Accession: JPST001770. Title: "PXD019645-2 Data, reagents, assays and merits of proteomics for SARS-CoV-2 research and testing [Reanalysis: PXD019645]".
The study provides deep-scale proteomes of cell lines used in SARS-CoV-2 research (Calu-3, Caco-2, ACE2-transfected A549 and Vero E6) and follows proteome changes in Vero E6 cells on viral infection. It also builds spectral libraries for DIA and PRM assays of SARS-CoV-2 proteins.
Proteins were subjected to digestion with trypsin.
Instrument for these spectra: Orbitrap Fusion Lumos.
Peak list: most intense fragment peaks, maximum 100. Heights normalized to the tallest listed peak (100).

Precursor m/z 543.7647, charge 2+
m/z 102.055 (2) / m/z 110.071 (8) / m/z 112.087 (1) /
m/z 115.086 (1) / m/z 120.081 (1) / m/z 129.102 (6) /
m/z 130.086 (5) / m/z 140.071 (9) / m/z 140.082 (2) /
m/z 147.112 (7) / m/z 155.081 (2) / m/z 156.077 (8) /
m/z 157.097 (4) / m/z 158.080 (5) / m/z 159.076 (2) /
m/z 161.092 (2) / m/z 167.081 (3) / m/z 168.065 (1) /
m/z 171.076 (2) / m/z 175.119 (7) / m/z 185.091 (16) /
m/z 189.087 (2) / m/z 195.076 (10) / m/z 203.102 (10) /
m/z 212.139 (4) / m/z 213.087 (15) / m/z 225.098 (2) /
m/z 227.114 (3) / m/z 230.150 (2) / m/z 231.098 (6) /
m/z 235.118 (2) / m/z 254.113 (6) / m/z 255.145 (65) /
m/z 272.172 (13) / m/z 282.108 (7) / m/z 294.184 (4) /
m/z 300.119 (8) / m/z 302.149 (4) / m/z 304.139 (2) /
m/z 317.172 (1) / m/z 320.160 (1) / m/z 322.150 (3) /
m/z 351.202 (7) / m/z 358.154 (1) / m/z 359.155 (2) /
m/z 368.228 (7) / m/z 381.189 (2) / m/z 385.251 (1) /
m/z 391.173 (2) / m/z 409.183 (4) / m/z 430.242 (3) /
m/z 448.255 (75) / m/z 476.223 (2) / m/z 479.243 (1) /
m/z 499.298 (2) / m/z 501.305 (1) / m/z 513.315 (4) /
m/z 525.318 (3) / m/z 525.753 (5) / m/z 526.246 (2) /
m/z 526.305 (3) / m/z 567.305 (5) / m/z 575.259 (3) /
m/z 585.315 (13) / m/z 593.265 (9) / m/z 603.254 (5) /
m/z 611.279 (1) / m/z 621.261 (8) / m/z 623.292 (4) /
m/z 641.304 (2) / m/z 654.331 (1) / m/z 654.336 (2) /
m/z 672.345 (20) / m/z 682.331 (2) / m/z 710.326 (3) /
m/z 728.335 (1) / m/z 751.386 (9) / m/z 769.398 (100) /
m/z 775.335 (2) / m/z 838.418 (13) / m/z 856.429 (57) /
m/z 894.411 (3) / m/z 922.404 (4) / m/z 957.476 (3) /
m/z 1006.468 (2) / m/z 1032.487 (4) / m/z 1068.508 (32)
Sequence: ETSPSHPGFK (prob. 99%)
Cleavages seen: 9 of 9; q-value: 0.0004; Precursor neutral mass: 1085.515 Da
Fragment matches: 102.06 [a1], 110.07 [Imm-H], 120.08 [Imm-F], 129.10 [y1-H2O], 130.09 [y1-NH3], 147.11 [y1], 155.08 [int PG], 157.10 [int SP-CO], 161.09 [int TS-CO], 167.08 [int SP-H2O], 171.08 [int TS-H2O], 185.09 [int SP], 189.09 [int TS], 203.10 [a2], 213.09 [b2-H2O], 225.10 [int SH], 231.10 [b2], 235.12 [int HP], 294.18 [y2], 300.12 [b3-H2O], 302.15 [int PGF], 304.14 [int PSH-H2O], 322.15 [int PSH], 351.20 [y3], 409.18 [int SPSH], 430.24 [y4-H2O], 448.26 [y4], 476.22 [int PSHPG], 479.24 [y9++], 585.32 [y5], 621.26 [b6-H2O], 623.29 [int PSHPGF], 654.34 [y6-H2O], 672.35 [y6], 751.39 [y7-H2O], 769.40 [y7], 775.34 [b8-H2O], 838.42 [y8-H2O], 856.43 [y8], 922.40 [b9-H2O], 957.48 [y9]